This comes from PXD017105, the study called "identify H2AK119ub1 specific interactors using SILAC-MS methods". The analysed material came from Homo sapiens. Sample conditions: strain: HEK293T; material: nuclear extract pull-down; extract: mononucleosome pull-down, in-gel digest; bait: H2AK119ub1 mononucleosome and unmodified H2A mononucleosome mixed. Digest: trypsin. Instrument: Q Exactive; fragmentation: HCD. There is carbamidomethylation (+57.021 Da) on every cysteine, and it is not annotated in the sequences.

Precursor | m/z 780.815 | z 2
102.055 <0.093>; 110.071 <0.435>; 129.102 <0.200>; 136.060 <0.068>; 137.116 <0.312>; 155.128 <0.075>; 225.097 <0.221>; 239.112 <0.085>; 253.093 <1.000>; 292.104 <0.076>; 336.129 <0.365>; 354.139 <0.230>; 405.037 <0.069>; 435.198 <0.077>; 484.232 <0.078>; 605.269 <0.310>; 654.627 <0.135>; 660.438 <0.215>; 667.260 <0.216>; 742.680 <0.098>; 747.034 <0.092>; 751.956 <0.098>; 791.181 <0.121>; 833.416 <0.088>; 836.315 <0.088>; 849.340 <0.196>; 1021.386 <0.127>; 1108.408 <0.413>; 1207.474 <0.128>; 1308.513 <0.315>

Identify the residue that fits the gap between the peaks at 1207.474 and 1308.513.
Taking the difference yields 101.039, in agreement with threonine (T), residue mass 101.048.

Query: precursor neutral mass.
1559.615 Da, the result of (m/z minus 1.00728) times 2.

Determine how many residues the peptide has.
A total of 13 residues.

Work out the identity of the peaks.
[(605.269, "y4"), (849.340, "y6 +ED"), (1021.386, "y8 +GD"), (1108.408, "y9 +S"), (1207.474, "y10 +V"), (1308.513, "y11 +T"), (253.093, "b2 +DH"), (354.139, "b3 +T"), (336.129, "b3-H2O"), (435.198, "b4-H2O"), (225.097, "a2"), (239.112, "internal HT"), (102.055, "Imm-E"), (110.071, "Imm-H")]

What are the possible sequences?
DHTVSGDEDYCPR[+10.0083]
Confidence: very high

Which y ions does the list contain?
y4, y6, y8, y9, y10 and y11.

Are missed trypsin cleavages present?
None present.